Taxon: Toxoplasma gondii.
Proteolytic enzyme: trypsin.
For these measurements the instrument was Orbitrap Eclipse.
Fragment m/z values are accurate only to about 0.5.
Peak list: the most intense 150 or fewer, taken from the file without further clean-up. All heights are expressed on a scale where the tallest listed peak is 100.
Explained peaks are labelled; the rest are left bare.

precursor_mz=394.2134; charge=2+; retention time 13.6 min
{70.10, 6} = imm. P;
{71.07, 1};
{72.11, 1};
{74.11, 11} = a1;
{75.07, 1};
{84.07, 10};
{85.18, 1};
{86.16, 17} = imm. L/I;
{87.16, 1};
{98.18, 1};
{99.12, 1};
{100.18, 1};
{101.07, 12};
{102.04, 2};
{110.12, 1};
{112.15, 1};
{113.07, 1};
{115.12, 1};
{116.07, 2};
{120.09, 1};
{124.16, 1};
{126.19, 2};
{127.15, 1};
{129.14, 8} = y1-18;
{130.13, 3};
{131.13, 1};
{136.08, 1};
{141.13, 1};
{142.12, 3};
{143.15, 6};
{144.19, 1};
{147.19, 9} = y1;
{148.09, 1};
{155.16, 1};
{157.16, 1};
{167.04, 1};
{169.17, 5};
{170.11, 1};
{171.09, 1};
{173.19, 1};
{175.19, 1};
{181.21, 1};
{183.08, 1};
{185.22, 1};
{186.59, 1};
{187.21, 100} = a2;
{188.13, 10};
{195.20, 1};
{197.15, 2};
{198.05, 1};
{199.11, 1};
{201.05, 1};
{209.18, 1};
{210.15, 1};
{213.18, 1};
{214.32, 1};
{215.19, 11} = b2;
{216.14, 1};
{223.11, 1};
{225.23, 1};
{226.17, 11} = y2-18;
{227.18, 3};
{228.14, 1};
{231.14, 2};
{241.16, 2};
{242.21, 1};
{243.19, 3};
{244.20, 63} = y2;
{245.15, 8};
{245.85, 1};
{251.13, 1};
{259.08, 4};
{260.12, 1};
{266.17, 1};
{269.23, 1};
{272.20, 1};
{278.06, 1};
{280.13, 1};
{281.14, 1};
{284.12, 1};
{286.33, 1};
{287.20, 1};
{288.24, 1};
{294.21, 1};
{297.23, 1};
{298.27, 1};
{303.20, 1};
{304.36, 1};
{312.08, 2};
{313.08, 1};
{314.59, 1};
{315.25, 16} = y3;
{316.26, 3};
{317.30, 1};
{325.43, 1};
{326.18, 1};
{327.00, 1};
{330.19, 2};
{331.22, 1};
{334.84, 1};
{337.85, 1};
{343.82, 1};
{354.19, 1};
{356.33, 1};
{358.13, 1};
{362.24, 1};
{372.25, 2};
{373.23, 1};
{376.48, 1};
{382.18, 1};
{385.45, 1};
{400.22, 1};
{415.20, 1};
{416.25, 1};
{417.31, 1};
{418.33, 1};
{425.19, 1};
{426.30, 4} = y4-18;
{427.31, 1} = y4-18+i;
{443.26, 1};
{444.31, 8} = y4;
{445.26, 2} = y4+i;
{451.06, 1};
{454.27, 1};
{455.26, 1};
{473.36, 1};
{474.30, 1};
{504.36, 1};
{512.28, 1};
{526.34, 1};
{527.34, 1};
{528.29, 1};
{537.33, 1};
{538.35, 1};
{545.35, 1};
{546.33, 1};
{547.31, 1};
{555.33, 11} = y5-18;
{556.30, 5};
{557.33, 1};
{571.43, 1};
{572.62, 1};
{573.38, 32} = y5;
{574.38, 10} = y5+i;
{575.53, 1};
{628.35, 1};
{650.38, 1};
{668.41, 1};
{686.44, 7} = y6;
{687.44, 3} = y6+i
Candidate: TLEEAPK (confidence 99%)
PTMs: none | Calculated mass: 786.4123 Da | Explained intensity: 70% | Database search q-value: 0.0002 | Protein's organism: Toxoplasma gondii